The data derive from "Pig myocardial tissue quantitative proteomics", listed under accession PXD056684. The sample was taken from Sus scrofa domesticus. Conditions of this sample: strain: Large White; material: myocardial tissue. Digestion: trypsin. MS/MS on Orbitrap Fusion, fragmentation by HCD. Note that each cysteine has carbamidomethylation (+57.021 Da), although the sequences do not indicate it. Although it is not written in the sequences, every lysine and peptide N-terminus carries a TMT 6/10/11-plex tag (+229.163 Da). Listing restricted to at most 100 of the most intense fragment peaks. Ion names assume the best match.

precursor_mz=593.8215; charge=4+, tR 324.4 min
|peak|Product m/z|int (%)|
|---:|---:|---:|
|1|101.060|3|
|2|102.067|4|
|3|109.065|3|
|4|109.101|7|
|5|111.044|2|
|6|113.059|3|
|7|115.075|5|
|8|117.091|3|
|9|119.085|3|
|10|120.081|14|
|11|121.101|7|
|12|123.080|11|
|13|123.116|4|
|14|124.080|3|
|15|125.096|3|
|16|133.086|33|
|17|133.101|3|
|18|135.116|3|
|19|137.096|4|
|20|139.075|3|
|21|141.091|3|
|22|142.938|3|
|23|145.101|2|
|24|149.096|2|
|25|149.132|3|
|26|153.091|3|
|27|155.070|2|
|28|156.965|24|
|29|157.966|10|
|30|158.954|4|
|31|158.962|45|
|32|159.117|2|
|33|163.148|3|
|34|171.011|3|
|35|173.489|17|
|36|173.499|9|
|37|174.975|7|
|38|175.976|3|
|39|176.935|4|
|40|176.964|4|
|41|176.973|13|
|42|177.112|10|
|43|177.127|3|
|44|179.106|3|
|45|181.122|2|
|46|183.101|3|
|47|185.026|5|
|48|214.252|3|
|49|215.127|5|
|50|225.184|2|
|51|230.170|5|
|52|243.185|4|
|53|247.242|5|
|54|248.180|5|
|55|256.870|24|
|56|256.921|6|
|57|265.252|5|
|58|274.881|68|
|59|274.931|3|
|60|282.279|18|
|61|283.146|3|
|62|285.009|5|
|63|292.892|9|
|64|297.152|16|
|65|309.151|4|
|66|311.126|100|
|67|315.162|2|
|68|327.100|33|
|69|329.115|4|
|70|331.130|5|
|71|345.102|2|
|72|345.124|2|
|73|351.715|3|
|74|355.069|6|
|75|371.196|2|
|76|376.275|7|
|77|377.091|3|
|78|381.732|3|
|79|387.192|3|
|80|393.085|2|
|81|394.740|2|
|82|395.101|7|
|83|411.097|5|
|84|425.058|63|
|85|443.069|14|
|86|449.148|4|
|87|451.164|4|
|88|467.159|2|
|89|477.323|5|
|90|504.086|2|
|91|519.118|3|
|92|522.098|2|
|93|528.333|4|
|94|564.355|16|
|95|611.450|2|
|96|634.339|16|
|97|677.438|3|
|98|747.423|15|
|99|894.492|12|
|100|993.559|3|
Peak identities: y1 +K = 376.275, y2 +T = 477.323, y3 +S = 564.355, y4 +I = 677.438, b4 = 634.339, b5 +I = 747.423, b6 +F = 894.492, b7 +V = 993.559, imm. F = 120.081, tag ion = 230.170
Sequences that fit:
#1 AAFDIFVLGAEDGCISTK [90%]
Chemical formula: C101[13C]8H172N22[15N]2O32S | Mass error: +2.9 ppm | Explained intensity: 11% | Cleavages seen: 8 of 17 | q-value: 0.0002 | From protein: Troponin C, slow skeletal and cardiac muscles (TNNC1, P63317) | Location: 22-39 | Precursor neutral mass: 2371.257 Da